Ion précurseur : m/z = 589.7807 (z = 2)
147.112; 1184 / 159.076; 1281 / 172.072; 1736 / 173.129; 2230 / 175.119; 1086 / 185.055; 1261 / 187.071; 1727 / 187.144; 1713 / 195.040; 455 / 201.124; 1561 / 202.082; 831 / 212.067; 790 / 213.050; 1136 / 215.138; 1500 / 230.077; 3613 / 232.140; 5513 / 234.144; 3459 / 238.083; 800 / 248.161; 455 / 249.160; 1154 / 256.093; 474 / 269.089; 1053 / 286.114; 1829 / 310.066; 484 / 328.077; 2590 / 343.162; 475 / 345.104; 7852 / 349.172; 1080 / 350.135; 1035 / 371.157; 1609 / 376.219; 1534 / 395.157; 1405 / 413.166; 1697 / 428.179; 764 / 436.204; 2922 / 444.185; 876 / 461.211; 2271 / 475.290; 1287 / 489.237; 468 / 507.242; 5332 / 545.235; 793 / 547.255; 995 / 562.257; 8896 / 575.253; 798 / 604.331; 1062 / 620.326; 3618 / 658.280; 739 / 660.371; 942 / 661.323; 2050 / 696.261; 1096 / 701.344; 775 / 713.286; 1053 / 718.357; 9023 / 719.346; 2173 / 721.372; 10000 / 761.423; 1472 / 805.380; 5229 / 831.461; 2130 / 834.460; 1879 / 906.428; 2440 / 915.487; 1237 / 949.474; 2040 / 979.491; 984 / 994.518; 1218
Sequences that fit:
1. DNDITLASDSK (0.99)
Error: +0.5 ppm
Matched intensity: 37%
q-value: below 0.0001
Species: Bdellovibrio bacteriovorus
Precursor neutral mass: 1177.547 Da
Order not shown by the fragments: D1-N2
Labelled peaks: 147.112: y1; 202.082: a2; 212.067: b2-H2O; 213.050: b2-NH3; 230.077: b2; 234.144: y2; 328.077: b3-NH3; 343.162: internal NDI; 345.104: b3; 349.172: y3; 436.204: y4; 507.242: y5; 620.326: y6; 721.372: y7; 834.460: y8; 949.474: y9

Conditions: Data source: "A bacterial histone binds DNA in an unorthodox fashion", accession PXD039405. Recorded for this sample: organism: Bdellovibrio bacteriovorus; material: cells; extract: whole cell extract; method: Q Exactive, HCD, 120 min gradient. Protease for the digest: trypsin. Precursor fragmentation: HCD.